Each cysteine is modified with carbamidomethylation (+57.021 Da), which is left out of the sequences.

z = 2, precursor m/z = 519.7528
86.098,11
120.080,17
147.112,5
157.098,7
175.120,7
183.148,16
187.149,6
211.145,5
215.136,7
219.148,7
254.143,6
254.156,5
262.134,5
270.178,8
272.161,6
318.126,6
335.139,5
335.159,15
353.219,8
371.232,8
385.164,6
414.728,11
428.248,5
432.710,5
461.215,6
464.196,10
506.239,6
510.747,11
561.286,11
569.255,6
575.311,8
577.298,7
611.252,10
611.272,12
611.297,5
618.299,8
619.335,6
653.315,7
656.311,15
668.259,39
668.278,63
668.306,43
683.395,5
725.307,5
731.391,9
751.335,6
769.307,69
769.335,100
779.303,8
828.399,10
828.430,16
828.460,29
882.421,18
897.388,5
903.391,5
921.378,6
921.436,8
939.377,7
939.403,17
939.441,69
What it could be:
#1 VGLTGFECR - high
Theoretical neutral mass: 1037.4964 Da; Precursor error: -5.2 ppm; Matched intensity: 47%; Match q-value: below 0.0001; From protein: AN1-type zinc finger protein 6 (ZFAND6, Q6FIF0); Position in protein: 156-164; Taxon: Homo sapiens; Observed mass: 1037.491 Da
Explained peaks: 175.12 [y1], 464.20 [y3], 611.25 [y4], 668.28 [y5], 769.34 [y6], 385.16 [y6^2], 882.42 [y7], 939.44 [y8], 157.10 [b2], 270.18 [b3], 371.23 [b4], 428.25 [b5], 575.31 [b6], 318.13 [y2-NH3], 432.71 [y7-H2O^2], 921.44 [y8-H2O], 461.22 [y8-H2O^2], 353.22 [b4-H2O], 510.75 [prec-H2O^2], 272.16 [int. GLT], 86.10 [Imm-L/I], 120.08 [Imm-F]

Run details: The sample under study is from Homo sapiens. The sample: material: induced pluripotent stem cells; strain: 32R1-P32. Enzyme: trypsin. Instrument = TripleTOF 5600.